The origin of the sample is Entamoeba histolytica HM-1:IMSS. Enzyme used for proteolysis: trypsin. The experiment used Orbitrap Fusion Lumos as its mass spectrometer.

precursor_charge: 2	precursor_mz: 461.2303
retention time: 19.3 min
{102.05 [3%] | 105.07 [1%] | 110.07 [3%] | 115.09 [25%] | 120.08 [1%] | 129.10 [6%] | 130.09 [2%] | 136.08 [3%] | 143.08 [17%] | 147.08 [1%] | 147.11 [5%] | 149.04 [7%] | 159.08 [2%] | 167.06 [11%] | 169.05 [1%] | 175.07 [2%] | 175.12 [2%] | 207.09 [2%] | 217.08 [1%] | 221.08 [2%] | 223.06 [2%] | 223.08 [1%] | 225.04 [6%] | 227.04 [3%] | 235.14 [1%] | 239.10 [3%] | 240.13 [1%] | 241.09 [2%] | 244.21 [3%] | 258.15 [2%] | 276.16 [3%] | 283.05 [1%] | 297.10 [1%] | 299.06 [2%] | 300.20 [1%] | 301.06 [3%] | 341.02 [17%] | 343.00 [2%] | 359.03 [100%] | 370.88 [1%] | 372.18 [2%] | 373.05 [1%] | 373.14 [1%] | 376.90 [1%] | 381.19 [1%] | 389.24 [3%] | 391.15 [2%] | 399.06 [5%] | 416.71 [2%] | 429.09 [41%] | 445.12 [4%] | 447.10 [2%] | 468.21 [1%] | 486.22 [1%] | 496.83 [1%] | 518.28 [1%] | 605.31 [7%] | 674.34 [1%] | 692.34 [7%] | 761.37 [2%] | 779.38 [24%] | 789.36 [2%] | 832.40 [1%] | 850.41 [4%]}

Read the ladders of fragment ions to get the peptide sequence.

Precursor at m/z 461.2303 and 2+, hence neutral mass 920.446 Da.

The y ladder begins at 19.018 (water plus a proton) and is read from the C-terminus:
y1 147.11: +128.09 = K
y2 276.16: +129.05 = E
y3 389.24: +113.08 = L/I
y4 518.28: +129.04 = E
y5 605.31: +87.03 = S
y6 692.34: +87.03 = S
y7 779.38: +87.04 = S
y8 850.41: +71.03 = A
Whole peptide (MH+) minus the last y ion: 71.04 = A

Match = AASSSELEK, mass (calc.) = 920.445 Da. Caveat: nothing in these steps tells L from I.

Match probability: 99%
Ion assignments: y1 (147.11); y2 (276.16); y3 (389.24); y4 (518.28); y5 (605.31); y6 (692.34); y7 (779.38); y8 (850.41); b2 (143.08); y1-H2O (129.10); y1-NH3 (130.09); y2-H2O (258.15); y6-H2O (674.34); y7-H2O (761.37); y7-H2O 2+ (381.19); y8-H2O (832.40); y8-H2O 2+ (416.71); a2 (115.09); int SSSE (391.15); E immonium (102.05)